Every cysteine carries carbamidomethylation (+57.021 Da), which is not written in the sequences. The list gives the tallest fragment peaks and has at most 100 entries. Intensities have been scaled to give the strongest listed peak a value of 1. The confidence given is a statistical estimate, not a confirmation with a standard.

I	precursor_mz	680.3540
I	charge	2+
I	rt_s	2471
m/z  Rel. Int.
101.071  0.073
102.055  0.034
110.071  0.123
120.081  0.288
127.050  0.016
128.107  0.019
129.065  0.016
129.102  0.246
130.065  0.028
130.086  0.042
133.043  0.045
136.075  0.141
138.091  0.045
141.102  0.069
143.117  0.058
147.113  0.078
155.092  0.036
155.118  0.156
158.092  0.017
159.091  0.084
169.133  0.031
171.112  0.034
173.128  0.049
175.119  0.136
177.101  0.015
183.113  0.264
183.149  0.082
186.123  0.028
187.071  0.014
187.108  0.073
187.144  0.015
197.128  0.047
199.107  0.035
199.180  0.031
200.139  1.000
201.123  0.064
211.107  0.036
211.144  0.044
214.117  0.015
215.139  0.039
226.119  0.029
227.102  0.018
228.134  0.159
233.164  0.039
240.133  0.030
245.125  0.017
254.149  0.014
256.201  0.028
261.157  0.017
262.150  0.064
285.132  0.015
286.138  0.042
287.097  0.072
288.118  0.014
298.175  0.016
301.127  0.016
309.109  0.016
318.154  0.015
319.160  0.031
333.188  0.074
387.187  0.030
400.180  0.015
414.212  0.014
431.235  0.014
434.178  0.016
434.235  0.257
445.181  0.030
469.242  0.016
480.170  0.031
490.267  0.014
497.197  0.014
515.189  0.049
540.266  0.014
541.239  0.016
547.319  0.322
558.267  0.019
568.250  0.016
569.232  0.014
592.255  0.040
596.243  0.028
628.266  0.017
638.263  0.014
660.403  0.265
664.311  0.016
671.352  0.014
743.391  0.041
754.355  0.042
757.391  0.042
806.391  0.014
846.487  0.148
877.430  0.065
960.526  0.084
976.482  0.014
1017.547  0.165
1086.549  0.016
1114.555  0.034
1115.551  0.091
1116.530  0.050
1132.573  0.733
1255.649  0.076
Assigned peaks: 175.119 y1 +R; 262.150 y2 +S; 333.188 y3 +A; 434.235 y4 +T; 547.319 y5 +L; 660.403 y6 +L; 846.487 y7 +W; 960.526 y8 +N; 1017.547 y9 +G; 1132.573 y10 +N(deam); 228.134 b2 +NL; 400.180 b4 +N(deam)G; 158.092 y1-NH3; 245.125 y2-NH3; 1114.555 y10-H2O; 1115.551 y10-NH3; 211.107 b2-NH3; 497.197 b5-NH3; 200.139 a2; 671.352 p-H2O^2; 187.144 int(LT-CO); 197.128 int(LT-H2O); 215.139 int(LT); 286.138 int(LN(deam)G); 287.097 int(N(deam)GN); 301.127 int(NW); 414.212 int(NWL); 159.091 immonium W
Peptide call: NLN(deam)GNWLLTASR
Estimated confidence: 99%
Not ruled out: none found
Elemental formula: C59H94N18O19 | Monoisotopic mass: 1358.6943 Da | Mass error: -0.6 ppm | Share of listed intensity explained: 54% | Bond coverage: 10 of 11 | From protein: pre-mRNA 3' end processing protein WDR33 (WDR33, Q9C0J8) | Taxon: Homo sapiens | Measured neutral mass: 1358.693 Da | Order not fixed by the main ion series: N1-L2

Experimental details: Taxon: Homo sapiens. Tandem mass spectra were obtained by HCD.